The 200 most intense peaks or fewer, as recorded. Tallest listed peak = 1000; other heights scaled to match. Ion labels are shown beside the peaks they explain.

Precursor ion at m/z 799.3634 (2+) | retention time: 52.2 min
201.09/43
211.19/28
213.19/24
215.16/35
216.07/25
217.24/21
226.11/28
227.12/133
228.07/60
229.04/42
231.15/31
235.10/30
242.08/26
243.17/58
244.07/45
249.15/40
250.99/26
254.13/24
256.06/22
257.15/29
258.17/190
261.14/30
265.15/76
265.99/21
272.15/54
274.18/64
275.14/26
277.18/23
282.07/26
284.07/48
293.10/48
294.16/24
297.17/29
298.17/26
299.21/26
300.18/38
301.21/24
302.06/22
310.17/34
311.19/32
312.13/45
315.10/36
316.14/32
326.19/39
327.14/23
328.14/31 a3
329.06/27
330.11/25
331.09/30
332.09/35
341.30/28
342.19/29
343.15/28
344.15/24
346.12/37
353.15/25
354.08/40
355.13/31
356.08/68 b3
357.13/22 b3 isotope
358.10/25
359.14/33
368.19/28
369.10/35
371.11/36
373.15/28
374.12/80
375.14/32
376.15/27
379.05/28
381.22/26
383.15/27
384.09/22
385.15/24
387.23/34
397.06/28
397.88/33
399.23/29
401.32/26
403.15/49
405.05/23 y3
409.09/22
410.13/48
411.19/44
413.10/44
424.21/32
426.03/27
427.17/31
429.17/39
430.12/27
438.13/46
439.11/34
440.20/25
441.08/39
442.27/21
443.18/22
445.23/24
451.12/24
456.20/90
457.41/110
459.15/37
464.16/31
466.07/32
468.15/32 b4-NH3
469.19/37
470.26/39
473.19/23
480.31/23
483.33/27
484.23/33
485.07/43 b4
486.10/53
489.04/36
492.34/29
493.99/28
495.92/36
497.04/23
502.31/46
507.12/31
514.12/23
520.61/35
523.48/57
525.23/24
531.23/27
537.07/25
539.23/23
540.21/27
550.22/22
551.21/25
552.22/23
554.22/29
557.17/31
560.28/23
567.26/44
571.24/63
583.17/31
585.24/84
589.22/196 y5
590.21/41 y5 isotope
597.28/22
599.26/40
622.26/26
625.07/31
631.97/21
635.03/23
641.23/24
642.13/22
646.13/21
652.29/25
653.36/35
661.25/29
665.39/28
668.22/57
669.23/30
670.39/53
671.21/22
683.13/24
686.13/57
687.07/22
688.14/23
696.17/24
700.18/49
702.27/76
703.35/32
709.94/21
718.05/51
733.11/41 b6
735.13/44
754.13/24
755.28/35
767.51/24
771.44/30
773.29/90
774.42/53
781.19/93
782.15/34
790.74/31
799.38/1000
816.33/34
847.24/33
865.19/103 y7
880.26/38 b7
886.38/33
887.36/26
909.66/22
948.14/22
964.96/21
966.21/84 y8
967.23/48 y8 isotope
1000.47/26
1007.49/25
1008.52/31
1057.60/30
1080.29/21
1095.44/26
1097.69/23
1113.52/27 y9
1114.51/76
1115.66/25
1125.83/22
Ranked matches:
#1 (pyro)-QFPEFTFEPSETR | secure
Modifications: cyclisation to pyroglutamate on the N-terminus
Chemical formula: C74H100N16O24
Calculated monoisotopic mass: 1596.7096 Da
Precursor mass error: +1.6 ppm
Intensity explained: 10%
Backbone bonds with an ion: 7 of 12
Protein: Sulfate adenylyltransferase (sat, O34764)
Measured neutral mass: 1596.712 Da
Order taken from the database: Q1-P3, P9-S10, E11-R13

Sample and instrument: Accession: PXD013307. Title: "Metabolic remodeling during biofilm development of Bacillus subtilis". The sample comes from Bacillus subtilis subsp. subtilis NCIB 3610 = ATCC 6051 = DSM 10. Recorded for this sample: strain: NCIB 3610; material: pellicle biofilm cells; time: 32 h. Digestion of the proteins employed trypsin. The method of fragmentation was HCD. The fragment scans are low resolution (about ±0.5 m/z).